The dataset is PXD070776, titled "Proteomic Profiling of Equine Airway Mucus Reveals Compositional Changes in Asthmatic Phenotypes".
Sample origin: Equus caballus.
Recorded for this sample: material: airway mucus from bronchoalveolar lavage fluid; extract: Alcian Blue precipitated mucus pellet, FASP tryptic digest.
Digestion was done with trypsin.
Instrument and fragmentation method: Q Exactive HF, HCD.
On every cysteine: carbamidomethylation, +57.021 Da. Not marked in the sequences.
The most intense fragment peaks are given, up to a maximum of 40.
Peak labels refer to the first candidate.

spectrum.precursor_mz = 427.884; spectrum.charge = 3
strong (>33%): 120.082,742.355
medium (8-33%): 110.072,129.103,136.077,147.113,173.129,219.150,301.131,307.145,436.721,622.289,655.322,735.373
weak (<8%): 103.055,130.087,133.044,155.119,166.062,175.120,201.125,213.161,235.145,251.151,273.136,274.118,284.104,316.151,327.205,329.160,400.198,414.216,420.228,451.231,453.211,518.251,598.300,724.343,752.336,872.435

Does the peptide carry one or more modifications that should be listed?
No.

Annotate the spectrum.
* 110.072 = imm H
* 120.082 = imm F
* 129.103 = y1-H2O
* 130.087 = y1-NH3
* 133.044 = imm C(cam)
* 136.077 = imm Y
* 147.113 = y1
* 173.129 = internal LS-CO
* 201.125 = internal LS
* 219.150 = a2
* 251.151 = internal HL
* 273.136 = internal YH-CO
* 301.131 = internal YH
* 307.145 = y2
* 316.151 = internal LSD
* 400.198 = internal VYH
* 414.216 = internal YHL
* 420.228 = y3
* 436.721 = y7++
* 453.211 = internal HLSD
* 518.251 = y8++
* 622.289 = y5
* 735.373 = y6
* 872.435 = y7

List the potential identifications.
FVYHLSDLCK
Certainty: 99%

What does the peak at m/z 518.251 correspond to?
The peak at m/z 518.251 is y8++: the last 8 residues (YHLSDLCK), charge 2+.

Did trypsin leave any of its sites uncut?
The peptide contains none.

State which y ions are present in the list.
y1, y2, y3, y5, y6, y7 and y8.